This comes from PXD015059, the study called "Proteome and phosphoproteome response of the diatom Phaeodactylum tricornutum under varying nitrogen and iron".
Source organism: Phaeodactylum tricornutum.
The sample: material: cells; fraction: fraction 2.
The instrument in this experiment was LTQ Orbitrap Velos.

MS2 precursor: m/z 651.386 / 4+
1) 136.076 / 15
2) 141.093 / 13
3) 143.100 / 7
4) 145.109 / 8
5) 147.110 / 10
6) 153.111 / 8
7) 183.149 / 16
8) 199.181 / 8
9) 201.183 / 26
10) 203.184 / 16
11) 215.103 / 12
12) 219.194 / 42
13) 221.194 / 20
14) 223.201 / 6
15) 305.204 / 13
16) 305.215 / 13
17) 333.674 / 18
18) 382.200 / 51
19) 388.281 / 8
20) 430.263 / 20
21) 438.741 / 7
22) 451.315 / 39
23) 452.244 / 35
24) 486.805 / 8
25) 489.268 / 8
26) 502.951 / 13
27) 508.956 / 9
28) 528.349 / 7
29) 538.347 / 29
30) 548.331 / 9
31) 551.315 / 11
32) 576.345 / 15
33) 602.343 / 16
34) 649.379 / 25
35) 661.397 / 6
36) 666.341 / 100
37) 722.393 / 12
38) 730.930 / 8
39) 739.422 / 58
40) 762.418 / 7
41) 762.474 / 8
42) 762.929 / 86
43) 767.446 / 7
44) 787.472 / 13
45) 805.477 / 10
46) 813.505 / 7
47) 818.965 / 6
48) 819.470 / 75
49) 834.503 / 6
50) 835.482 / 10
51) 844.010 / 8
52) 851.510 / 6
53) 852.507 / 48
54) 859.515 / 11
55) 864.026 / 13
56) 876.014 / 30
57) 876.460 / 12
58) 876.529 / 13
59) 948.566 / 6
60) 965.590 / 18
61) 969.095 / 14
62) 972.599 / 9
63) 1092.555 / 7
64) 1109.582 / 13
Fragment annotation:
451.315 → y1
538.347 → y2
739.422 → y4
852.507 → y5
965.590 → y6
813.505 → y9(2+)
864.026 → y10(2+)
969.095 → y12(2+)
452.244 → b1
551.315 → b2
666.341 → b3
1092.555 → b7
762.929 → b8(2+)
819.470 → b9(2+)
876.014 → b10(2+)
722.393 → y4-NH3
834.503 → y5-H2O
835.482 → y5-NH3
948.566 → y6-NH3
602.343 → b3-CH4SO
215.103 → VD internal
548.331 → DK[iTRAQ8plex] internal
649.379 → TDK[iTRAQ8plex] internal
762.474 → LTDK[iTRAQ8plex] internal
859.515 → PLTDK[iTRAQ8plex] internal
972.599 → PLTDK[iTRAQ8plex]I internal
305.215 → tag ion
876.529 → b10(2+)+i
Plausible peptides: {"[iTRAQ8plex]-M[Oxidation]VDPLTDK[iTRAQ8plex]IIISNSK[iTRAQ8plex]": "99%"}
Elemental formula: C94[13C]21H200N27[15N]3O34S; Theoretical neutral mass: 2601.5180 Da; Stretches of unproven order: P4-L5, S12-N13